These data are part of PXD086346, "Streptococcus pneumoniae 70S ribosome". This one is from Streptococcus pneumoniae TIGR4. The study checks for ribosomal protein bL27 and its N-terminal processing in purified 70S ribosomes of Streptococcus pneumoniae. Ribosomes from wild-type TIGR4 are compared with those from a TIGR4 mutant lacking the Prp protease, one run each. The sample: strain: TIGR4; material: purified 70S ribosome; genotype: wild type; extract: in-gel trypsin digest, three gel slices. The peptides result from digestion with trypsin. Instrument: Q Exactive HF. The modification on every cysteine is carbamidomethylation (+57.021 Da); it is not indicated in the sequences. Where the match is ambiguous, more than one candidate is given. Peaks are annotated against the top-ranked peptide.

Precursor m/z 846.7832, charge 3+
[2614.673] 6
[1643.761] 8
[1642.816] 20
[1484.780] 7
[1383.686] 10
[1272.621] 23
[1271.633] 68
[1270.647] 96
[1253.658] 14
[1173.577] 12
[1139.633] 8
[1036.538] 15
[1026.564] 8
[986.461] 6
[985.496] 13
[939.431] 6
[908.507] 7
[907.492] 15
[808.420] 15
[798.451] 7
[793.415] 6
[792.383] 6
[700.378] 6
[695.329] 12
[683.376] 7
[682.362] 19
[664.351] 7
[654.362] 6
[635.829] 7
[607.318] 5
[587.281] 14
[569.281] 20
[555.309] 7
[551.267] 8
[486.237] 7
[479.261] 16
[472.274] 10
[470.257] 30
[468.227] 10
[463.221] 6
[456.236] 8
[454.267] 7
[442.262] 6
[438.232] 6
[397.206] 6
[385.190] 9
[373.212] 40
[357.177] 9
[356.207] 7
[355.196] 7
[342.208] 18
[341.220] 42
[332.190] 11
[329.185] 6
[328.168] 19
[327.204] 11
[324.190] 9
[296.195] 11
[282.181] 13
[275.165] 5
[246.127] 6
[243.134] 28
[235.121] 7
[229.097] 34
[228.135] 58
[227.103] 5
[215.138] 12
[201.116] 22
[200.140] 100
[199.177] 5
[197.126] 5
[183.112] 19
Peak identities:
197.126: internal-VP
200.140: a2
215.138: internal-TI
228.135: b2
235.121: internal-PH
243.134: internal-IE
324.190: b3-NH3
328.168: internal-VPM
332.190: y4
341.220: b3
385.190: internal-PMVG
470.257: b4
479.261: y5
486.237: internal-PMVGT
635.829: y12^2+
695.329: y7
793.415: y15^2+
808.420: y8
907.492: y9
985.496: y19^2+
1036.538: y10
1173.577: y11
1270.647: y12
1484.780: y14
1642.816: y16
ID: NLIEVPMVGTTIPHEVLSEFGGAK
How sure: confident
PTMs: none | Chemical formula: C114H184N28O35S | Cleavages seen: 15 of 23 | Source protein: Small ribosomal subunit protein uS5 (rpsE, P66581) | Taxon: Streptococcus pneumoniae